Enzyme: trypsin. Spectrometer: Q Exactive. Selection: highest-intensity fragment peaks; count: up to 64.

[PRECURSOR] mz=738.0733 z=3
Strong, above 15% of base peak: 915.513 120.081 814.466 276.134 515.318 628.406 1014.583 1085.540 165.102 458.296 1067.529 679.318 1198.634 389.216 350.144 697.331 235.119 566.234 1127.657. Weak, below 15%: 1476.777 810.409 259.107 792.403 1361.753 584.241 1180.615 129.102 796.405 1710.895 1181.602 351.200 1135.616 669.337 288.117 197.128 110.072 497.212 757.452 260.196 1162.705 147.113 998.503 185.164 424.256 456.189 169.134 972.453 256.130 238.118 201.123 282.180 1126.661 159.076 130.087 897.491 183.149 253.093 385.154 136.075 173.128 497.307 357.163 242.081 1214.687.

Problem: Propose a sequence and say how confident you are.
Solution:
* FQILPHDFSIVTGELGPTLK - confident, 99%

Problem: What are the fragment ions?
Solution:
imm. H	110.072
imm. F	120.081
y(1)-H2O	129.102
y(1)-NH3	130.087
y(1)	147.113
internal-TG	159.076
internal-SI-CO	173.128
internal-SI	201.123
internal-PH	235.119
internal-GPT-H2O	238.118
internal-HD	253.093
internal-GPT	256.130
b(2)-NH3	259.107
y(2)	260.196
b(2)	276.134
internal-TGE	288.117
internal-PHD	350.144
b(3)	389.216
y(4)	458.296
internal-PHDF	497.212
y(5)-H2O	497.307
y(5)	515.318
internal-PHDFS	584.241
y(6)	628.406
internal-PHDFSI	697.331
y(7)	757.452
y(8)	814.466
y(9)-H2O	897.491
y(9)	915.513
b(8)	998.503
y(10)	1014.583
b(9)-H2O	1067.529
b(9)	1085.540
y(11)	1127.657
b(10)-H2O	1180.615
b(10)-NH3	1181.602
b(10)	1198.634
y(12)	1214.687
y(13)	1361.753
y(14)	1476.777
y(16)	1710.895

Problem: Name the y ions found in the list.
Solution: y1, y2, y4, y5, y6, y7, y8, y9, y10, y11, y12, y13, y14 and y16.

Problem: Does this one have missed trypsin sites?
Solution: No missed sites.